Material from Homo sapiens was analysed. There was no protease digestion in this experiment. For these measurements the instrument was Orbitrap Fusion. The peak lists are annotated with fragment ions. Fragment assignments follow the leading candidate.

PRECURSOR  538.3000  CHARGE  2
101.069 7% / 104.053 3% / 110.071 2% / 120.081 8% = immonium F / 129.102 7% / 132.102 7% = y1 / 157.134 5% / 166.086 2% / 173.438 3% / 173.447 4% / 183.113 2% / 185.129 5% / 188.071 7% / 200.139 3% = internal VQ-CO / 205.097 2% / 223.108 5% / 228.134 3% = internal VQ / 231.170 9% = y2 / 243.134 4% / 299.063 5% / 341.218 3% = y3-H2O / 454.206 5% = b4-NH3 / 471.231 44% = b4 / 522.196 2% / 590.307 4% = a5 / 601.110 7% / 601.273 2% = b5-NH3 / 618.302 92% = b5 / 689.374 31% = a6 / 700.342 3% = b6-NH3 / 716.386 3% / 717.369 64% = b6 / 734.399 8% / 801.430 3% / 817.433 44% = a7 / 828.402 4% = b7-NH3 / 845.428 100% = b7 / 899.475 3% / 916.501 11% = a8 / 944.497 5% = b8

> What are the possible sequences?
RQADFVQVL
Confidence in the match: 99%
Competing matches: -

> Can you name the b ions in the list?
b4, b5, b6, b7 and b8.

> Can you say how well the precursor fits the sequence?
The calculated value is m/z 538.2984, and the resulting error is +3.0 ppm.